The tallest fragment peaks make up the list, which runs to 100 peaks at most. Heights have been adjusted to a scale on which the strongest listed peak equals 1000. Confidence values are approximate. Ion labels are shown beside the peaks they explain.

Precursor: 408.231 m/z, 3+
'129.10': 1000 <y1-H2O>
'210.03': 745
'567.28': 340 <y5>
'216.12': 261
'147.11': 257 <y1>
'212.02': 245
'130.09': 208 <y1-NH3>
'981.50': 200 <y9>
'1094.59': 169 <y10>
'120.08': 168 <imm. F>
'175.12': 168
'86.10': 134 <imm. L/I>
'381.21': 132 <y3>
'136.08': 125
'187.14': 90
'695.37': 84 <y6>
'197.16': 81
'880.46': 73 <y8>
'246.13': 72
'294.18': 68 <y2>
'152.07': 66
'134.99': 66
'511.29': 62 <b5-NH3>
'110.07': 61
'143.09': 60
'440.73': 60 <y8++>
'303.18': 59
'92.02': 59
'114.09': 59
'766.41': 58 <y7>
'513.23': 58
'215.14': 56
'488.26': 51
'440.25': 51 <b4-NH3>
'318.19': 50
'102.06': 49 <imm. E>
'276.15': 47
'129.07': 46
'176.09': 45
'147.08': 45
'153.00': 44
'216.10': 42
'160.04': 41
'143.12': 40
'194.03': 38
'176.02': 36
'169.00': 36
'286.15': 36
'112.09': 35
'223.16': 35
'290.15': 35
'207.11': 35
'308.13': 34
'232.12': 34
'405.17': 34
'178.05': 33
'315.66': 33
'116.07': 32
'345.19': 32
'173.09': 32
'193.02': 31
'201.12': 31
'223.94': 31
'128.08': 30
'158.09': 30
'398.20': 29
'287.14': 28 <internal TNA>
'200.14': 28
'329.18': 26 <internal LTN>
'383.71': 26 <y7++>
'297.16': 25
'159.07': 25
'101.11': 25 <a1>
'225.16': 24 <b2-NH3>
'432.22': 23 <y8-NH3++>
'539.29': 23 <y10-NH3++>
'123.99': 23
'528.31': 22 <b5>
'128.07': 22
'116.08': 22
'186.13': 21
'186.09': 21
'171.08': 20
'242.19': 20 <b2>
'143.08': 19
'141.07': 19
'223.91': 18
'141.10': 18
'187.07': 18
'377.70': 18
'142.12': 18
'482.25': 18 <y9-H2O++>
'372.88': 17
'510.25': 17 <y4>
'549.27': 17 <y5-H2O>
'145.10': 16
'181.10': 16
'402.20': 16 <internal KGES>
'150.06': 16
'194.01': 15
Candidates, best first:
1) KLTNAKGESFK: 99%
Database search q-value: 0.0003

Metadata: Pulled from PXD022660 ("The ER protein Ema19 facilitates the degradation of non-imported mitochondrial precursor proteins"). Organisms in this study: Chlamydomonas reinhardtii and Saccharomyces cerevisiae. Sample details: material: cell lysate; medium: full medium with 2% glucose; extract: GFP-Trap co-immunoprecipitation, on-bead tryptic digest. Digestion enzyme: trypsin. Mass spectrometer: Q Exactive HF. Fragments with a clear isotope pattern were recalculated as singly charged ions.